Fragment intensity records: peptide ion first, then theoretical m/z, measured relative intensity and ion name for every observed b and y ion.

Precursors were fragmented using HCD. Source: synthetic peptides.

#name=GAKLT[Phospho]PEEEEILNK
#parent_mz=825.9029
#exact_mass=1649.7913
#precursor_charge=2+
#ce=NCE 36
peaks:
mz[129.07] = 0.07 b2
mz[147.11] = 0.35 y1
mz[257.16] = 0.20 b3
mz[261.16] = 1.00 y2
mz[370.24] = 0.60 b4
mz[374.24] = 0.48 y3
mz[487.32] = 0.29 y4
mz[550.78] = 0.06 y9(2+)
mz[551.26] = 0.07 b5
mz[616.37] = 0.13 y5
mz[745.41] = 0.13 y6
mz[874.45] = 0.11 y7
mz[906.40] = 0.06 b8
mz[1003.49] = 0.09 y8
mz[1035.44] = 0.07 b9
mz[1100.55] = 0.71 y9
mz[1164.48] = 0.15 b10
mz[1277.57] = 0.09 b11

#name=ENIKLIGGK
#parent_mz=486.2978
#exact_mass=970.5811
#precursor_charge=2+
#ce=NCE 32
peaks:
mz[147.11] = 0.14 y1
mz[204.13] = 0.16 y2
mz[243.14] = 0.05 b4(2+)
mz[261.16] = 1.00 y3
mz[308.21] = 0.02 y6(2+)
mz[356.22] = 0.11 b6(2+)
mz[374.24] = 0.49 y4
mz[413.25] = 0.02 b8(2+)
mz[421.78] = 0.05 y8(2+)
mz[485.27] = 0.07 b4
mz[487.32] = 0.43 y5
mz[598.36] = 0.03 b5
mz[615.42] = 0.06 y6
mz[711.44] = 0.03 b6
mz[842.55] = 0.02 y8

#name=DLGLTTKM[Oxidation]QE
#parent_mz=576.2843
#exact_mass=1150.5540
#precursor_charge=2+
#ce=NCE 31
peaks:
mz[148.06] = 0.14 y1
mz[229.12] = 0.55 b2
mz[286.14] = 1.00 b3
mz[377.18] = 0.05 y6(2+)
mz[399.22] = 0.12 b4
mz[423.15] = 0.18 y3
mz[433.72] = 0.01 y7(2+)
mz[462.23] = 0.01 y8(2+)
mz[500.27] = 0.06 b5
mz[551.25] = 0.15 y4
mz[652.30] = 0.23 y5
mz[729.41] = 0.02 b7
mz[753.34] = 0.54 y6
mz[866.43] = 0.07 y7
mz[876.45] = 0.04 b8
mz[923.45] = 0.30 y8
mz[1004.51] = 0.02 b9

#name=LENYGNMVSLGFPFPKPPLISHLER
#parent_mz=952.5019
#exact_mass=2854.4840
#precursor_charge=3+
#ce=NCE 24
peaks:
mz[175.12] = 0.12 y1
mz[243.13] = 0.47 b2
mz[357.18] = 0.65 b3
mz[520.24] = 0.18 b4
mz[531.31] = 0.35 y9(2+)
mz[577.26] = 0.06 b5
mz[643.88] = 0.24 y11(2+)
mz[691.30] = 0.06 b6
mz[765.94] = 0.47 y13(2+)
mz[822.35] = 0.12 b7
mz[839.48] = 0.24 y14(2+)
mz[867.99] = 0.53 y15(2+)
mz[924.53] = 0.24 y16(2+)
mz[946.47] = 0.12 b17(2+)
mz[968.05] = 1.00 y17(2+)
mz[1017.58] = 0.76 y18(2+)
mz[1061.61] = 0.41 y9
mz[1083.10] = 0.29 y19(2+)
mz[1140.12] = 0.29 y20(2+)
mz[1168.63] = 0.94 y21(2+)
mz[1250.16] = 0.18 y22(2+)
mz[1286.76] = 0.12 y11
mz[1307.19] = 0.24 y23(2+)
mz[1530.88] = 0.06 y13

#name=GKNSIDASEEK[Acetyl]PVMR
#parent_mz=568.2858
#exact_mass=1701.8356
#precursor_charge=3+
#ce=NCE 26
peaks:
mz[175.12] = 0.03 y1
mz[186.12] = 0.02 b2
mz[251.64] = 0.18 y4(2+)
mz[306.16] = 0.07 y2
mz[336.70] = 0.06 y5(2+)
mz[401.22] = 0.02 y6(2+)
mz[405.23] = 0.03 y3
mz[502.28] = 1.00 y4
mz[509.26] = 0.02 y8(2+)
mz[601.29] = 0.07 b11(2+)
mz[615.31] = 0.06 b6
mz[672.39] = 0.22 y5
mz[686.35] = 0.07 b7
mz[773.38] = 0.06 b8
mz[801.43] = 0.21 y6
mz[902.42] = 0.06 b9
mz[930.47] = 0.07 y7
mz[1017.50] = 0.02 y8
mz[1031.46] = 0.06 b10
mz[1201.57] = 0.07 b11